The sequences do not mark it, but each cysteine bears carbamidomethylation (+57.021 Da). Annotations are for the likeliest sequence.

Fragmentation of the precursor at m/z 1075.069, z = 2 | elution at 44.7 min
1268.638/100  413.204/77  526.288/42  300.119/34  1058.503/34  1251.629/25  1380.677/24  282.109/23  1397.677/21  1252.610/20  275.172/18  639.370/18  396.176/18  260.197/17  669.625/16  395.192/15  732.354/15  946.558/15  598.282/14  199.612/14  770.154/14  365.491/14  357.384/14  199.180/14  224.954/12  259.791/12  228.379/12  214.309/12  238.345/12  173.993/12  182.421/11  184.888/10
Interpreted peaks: y_2 at 260.197, y_11 at 1058.503, y_13 at 1268.638, y_14 at 1397.677, b_2 at 300.119, b_3 at 413.204, b_4 at 526.288, b_5 at 639.370, b_2-H2O at 282.109, b_3-H2O at 395.192, b_3-NH3 at 396.176
Proposed peptide: (+42.01)-QEILLLEPIGGGFHNGGDLK, 0.35

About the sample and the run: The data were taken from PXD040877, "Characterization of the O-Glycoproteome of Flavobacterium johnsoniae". This one is from Flavobacterium johnsoniae UW101. Sample details: strain: UW101; extract: SDS-PAGE gel bands, trypsin digest. The proteins had been digested by trypsin. The instrument was Orbitrap Fusion Lumos.